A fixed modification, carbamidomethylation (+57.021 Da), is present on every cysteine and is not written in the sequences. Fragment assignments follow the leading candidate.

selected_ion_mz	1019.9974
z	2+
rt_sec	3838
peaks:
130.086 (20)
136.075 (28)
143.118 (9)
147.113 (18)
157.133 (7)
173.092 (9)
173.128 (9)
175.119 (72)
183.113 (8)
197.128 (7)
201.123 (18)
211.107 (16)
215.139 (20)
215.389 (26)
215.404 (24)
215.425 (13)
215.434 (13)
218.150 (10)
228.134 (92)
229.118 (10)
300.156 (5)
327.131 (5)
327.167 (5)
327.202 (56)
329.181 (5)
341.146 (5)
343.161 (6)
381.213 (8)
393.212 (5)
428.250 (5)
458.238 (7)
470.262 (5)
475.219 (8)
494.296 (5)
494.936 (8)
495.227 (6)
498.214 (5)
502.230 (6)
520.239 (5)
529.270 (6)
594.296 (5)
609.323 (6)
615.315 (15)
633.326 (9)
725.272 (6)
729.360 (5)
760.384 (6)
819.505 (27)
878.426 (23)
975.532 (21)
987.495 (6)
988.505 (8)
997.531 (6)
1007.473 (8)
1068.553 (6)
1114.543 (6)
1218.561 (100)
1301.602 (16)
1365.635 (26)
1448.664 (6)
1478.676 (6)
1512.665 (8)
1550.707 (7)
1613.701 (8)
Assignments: y1 +K (147.11) | y2 +A (218.15) | y3 +Y (381.21) | y4 +L (494.30) | y5 +D (609.32) | y8 +GPD (878.43) | y9 +E (1007.47) | y13 (1512.67) | y14 +T (1613.70) | b2 +VQ (228.13) | b3 +V (327.20) | y1-NH3 (130.09) | y2-NH3 (201.12) | y9-H2O++ (495.23) | y12-CH4SO (1301.60) | y13-CH4SO (1448.66) | b2-NH3 (211.11) | internal DL (229.12) | internal PNE (341.15) | internal QVVT (428.25) | imm(Y) (136.08)
Candidate sequences: {"VQVVTFM(+15.99)PNEGPDDLYAK": 0.99}
Mods: oxidation on M7
Calculated mass: 2037.9717 Da
Intensity explained: 40%
Bond coverage: 11 of 17
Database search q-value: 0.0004
Neutral mass: 2037.980 Da
Order not fixed by the main ion series: V1-Q2, F6-N9, G11-D13

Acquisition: enzyme=trypsin. Instrument for these spectra: Q Exactive.